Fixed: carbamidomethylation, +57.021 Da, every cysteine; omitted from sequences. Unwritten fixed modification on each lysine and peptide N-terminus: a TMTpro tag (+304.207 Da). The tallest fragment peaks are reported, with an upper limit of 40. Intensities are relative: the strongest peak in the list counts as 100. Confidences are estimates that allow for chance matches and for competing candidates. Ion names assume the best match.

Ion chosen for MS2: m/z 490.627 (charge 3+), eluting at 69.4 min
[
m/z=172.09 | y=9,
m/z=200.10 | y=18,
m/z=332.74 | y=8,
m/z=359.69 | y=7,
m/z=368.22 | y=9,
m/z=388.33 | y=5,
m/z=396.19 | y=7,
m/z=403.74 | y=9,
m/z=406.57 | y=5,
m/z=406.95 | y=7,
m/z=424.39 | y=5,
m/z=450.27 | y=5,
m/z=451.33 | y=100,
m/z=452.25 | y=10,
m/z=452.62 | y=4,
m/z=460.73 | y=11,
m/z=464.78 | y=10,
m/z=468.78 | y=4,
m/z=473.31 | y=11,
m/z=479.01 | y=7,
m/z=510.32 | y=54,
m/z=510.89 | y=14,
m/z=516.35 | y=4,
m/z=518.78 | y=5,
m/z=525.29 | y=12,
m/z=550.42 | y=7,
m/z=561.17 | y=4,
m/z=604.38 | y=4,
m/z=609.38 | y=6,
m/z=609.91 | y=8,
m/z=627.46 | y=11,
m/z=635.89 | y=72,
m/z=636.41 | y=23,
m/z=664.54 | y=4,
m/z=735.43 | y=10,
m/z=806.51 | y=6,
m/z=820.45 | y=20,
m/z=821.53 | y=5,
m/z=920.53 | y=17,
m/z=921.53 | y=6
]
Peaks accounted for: 368.22 -> y4++ or b4++ | 451.33 -> y1 | 452.25 -> y1 M+1 | 460.73 -> b6++ | 510.32 -> b7++ | 550.42 -> y2 | 735.43 -> b4 or y4 | 920.53 -> b6
Best match: IMGEGQVK, 98%
Modifications: only the fixed ones; Monoisotopic mass: 1468.8569 Da; Share of listed intensity explained: 40%; Bond coverage: 2 of 7; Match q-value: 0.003; From protein: PspA-associated domain-containing protein (KY5_2151c, A0A291Q624); Protein positions: 5-12; Protein's organism: Streptomyces formicae; Observed mass: 1468.859 Da; Residues whose order the peaks leave open: I1-Q6

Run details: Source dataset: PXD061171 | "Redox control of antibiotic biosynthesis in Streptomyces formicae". Source organism: Streptomyces formicae. Experimental condition: material: whole-cell biomass; medium: SFM agar; time: 5 days growth. Proteins were subjected to digestion with trypsin. The measurements used Orbitrap Eclipse as the mass spectrometer and CID for fragmentation. The fragment scans are low resolution (about ±0.5 m/z).